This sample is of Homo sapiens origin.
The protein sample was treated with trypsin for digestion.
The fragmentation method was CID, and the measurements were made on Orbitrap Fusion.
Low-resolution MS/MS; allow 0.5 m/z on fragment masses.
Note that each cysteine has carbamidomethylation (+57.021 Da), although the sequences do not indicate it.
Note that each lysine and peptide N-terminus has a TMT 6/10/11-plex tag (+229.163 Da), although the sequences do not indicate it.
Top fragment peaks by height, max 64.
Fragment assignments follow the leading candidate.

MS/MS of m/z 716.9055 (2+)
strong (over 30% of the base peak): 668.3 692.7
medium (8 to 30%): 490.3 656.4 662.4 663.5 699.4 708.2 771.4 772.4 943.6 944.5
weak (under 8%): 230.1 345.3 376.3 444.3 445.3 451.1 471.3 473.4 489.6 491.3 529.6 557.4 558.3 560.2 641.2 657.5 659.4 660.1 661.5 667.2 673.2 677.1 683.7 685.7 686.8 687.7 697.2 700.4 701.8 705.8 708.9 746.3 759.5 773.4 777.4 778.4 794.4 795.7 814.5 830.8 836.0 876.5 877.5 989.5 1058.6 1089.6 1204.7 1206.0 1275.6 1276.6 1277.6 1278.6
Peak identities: 345.3 (b(1)); 376.3 (y(1)); 444.3 (b(2)); 473.4 (y(2)-NH3); 490.3 (y(2)); 491.3 (y(2) isotope); 557.4 (b(3)); 656.4 (b(4)); 657.5 (b(4) isotope); 662.4 (y(4)); 708.2 (prec-H2O++); 771.4 (b(5)); 777.4 (y(5)); 876.5 (y(6)); 877.5 (y(6) isotope); 943.6 (b(7)); 989.5 (y(7))
ID: DVLVN[Deamidated]GDNK
Posterior probability: 0.99
Other candidates: n/a
PTMs: deamidation on N5 | Error: -0.7 ppm | Matched intensity: 29% | Bonds covered: 7 of 8 | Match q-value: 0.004 | Source protein: Serine/threonine-protein kinase MRCK alpha (CDC42BPA, Q5VT25) | Protein's organism: Homo sapiens | Observed mass: 1431.796 Da | Residues the ladder does not order: G6-D7